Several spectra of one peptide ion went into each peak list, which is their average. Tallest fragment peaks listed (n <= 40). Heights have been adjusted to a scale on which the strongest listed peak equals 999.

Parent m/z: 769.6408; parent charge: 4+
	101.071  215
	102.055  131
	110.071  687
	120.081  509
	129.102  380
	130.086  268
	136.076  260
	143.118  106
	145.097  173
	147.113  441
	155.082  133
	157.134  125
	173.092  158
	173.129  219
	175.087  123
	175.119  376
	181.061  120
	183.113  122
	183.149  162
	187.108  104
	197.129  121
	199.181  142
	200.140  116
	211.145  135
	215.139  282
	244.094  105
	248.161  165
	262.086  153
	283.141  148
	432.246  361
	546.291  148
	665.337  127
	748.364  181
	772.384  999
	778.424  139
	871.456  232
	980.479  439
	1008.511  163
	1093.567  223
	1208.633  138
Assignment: ATQVQHLSDLLNM(+15.99)SDVVSLHVPENPSTK
Conf.: 90%
Molecular formula: C131H215N37O46S | Intensity explained: 68% | Bond coverage: 13 of 27 | Taxon: Escherichia coli | Order taken from the database: A1-T2, Q3-H6, S8-D9, L11-V17, S18-L19, P22-E23, P25-S26
Labelled peaks:
| m/z | ion |
|---|---|
| 101.07 | immonium Q |
| 102.06 | immonium E |
| 110.07 | immonium H |
| 129.10 | y1-H2O |
| 130.09 | y1-NH3 |
| 145.10 | a2 |
| 147.11 | y1 |
| 155.08 | b2-H2O |
| 173.09 | b2 |
| 187.11 | int(VS) |
| 197.13 | int(VP) |
| 244.09 | int(EN) |
| 248.16 | y2 |
| 262.09 | int(NM(+15.99)) |
| 283.14 | b3-H2O |
| 432.25 | y4 |
| 546.29 | y5 |
| 665.34 | b6 |
| 772.38 | y7 |
| 778.42 | b7 |
| 871.46 | y8 |
| 980.48 | b9 |
| 1008.51 | y9 |
| 1093.57 | b10 |
| 1208.63 | y11 |

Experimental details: The origin of the sample is Escherichia coli. Fragmentation method: HCD.